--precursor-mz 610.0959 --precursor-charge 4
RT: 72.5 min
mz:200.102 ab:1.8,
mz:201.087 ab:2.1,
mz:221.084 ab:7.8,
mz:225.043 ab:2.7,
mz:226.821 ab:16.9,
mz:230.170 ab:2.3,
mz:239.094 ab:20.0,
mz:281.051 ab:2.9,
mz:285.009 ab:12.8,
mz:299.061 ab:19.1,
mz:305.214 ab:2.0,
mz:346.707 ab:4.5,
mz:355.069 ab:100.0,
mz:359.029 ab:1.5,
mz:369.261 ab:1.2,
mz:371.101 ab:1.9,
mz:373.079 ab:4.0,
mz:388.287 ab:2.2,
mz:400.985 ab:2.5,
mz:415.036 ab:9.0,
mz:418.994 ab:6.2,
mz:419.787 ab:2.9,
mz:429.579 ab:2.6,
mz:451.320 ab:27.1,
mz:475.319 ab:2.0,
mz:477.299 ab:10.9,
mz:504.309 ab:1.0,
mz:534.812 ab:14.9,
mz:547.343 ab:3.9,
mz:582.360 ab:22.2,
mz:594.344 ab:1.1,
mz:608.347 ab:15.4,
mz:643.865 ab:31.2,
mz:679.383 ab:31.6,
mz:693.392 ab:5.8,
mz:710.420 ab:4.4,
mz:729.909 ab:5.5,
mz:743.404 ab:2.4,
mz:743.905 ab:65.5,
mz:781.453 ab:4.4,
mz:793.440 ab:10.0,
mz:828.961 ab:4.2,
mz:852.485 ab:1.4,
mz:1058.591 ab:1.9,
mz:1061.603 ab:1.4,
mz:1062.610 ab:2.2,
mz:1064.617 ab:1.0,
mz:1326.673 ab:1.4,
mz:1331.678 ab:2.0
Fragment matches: 451.320 is y1, 582.360 is y2, 710.420 is y3, 781.453 is y4, 852.485 is y5, 369.261 is b1++, 419.787 is b2++, 477.299 is b3++, 534.812 is b4++, 608.347 is b5++, 643.865 is b6++, 679.383 is b7++, 743.905 is b8++, 793.440 is b9++, 828.961 is b10++, 693.392 is y3-NH3, 200.102 is internal AQ, 201.087 is internal AE, 305.214 is tag ion
First choice: (+304.21)-K(+304.21)TN(+0.98)DFAAEVAAQMK(+304.21), high, 98%
Mods: a TMTpro tag on the N-terminus, a TMTpro tag on K1, deamidation on N3 and a TMTpro tag on K14 | Monoisotopic mass: 2436.3504 Da | Error: +1.7 ppm | Explained intensity: 51% | Backbone bonds with an ion: 13 of 13 | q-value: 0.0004

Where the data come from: The proteins underwent trypsin digestion. Acquired on Orbitrap Fusion Lumos.